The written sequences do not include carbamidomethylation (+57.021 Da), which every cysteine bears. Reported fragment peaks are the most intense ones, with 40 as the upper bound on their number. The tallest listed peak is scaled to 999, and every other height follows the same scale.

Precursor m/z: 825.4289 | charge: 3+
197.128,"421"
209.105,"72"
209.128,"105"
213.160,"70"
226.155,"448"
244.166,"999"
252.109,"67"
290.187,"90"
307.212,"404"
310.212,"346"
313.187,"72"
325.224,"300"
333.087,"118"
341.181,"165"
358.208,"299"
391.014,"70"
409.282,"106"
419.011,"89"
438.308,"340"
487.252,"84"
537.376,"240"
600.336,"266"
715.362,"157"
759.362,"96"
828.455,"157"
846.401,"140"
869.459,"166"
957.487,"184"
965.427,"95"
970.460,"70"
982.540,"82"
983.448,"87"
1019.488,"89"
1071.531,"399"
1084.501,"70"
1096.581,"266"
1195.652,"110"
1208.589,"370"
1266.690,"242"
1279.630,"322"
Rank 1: KPVIVCGDLNVAHNEIDLENPK - 0.99
Mods: only the fixed ones
Molecular formula: C107H176N30O35S
Calculated monoisotopic mass: 2473.2635 Da
Precursor error: +0.5 ppm
Intensity explained: 86%
Order taken from the database: K1-P2, C6-D8, E15-I16, P21-K22
Annotation:
197.128,"421" int. PV
209.105,"72" int. AH
209.128,"105" b2-NH3
213.160,"70" int. VI
226.155,"448" b2
244.166,"999" y2
252.109,"67" int. HN
290.187,"90" unassigned
307.212,"404" b3-H2O
310.212,"346" int. PVI
313.187,"72" unassigned
325.224,"300" b3
333.087,"118" int. CGD
341.181,"165" y3-NH3
358.208,"299" y3
391.014,"70" unassigned
409.282,"106" int. PVIV
419.011,"89" unassigned
438.308,"340" b4
487.252,"84" y4
537.376,"240" b5
600.336,"266" y5
715.362,"157" y6
759.362,"96" unassigned
828.455,"157" unassigned
846.401,"140" unassigned
869.459,"166" b8
957.487,"184" y8
965.427,"95" unassigned
970.460,"70" unassigned
982.540,"82" b9
983.448,"87" unassigned
1019.488,"89" unassigned
1071.531,"399" y9
1084.501,"70" unassigned
1096.581,"266" b10
1195.652,"110" b11
1208.589,"370" y10
1266.690,"242" b12
1279.630,"322" y11

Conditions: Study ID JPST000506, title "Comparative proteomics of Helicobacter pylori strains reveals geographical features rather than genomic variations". Recorded for this sample: organism: Helicobacter pylori. The protease here was trypsin.